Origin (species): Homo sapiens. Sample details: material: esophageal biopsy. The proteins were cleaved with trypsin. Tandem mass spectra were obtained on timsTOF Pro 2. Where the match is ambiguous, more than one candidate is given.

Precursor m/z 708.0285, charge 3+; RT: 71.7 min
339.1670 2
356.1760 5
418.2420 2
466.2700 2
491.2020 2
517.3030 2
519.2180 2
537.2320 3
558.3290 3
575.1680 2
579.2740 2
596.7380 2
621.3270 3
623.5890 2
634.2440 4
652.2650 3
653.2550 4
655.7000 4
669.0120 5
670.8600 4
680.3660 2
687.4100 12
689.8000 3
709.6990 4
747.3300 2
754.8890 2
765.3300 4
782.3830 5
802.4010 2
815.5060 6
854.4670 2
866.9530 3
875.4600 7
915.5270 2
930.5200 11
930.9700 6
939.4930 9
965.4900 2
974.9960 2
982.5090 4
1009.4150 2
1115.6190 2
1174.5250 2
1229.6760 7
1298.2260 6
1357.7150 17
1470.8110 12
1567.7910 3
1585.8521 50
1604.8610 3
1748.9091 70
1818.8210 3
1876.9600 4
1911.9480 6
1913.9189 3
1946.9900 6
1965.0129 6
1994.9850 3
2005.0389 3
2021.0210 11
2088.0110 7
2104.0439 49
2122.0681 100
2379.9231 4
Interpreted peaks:
  418.24 y3
  517.30 y4
  687.41 y6
  815.51 y7
  930.52 y8
  1229.68 y11
  1470.81 y13
  1585.85 y14
  1748.91 y15
  1876.96 y16
  982.51 y17^2
  2021.02 y18
  537.23 b5
  652.27 b6
  765.33 b7
  670.86 y12-NH3^2
  1946.99 y17-NH3
  519.22 b5-H2O
  634.24 b6-H2O
  747.33 b7-H2O
  1174.53 b11-H2O
  2122.07 prec
Assignment: TGSQYDIQDAIDKGLVDRK [0.99]
Chemical formula: C90H148N26O33
Monoisotopic mass: 2121.0702 Da
Error: -3.1 ppm
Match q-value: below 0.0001
Protein match: Desmoplakin (DSP, P15924)
Organism: Homo sapiens
Stretches of unproven order: D9-I11, G14-L15, D17-K19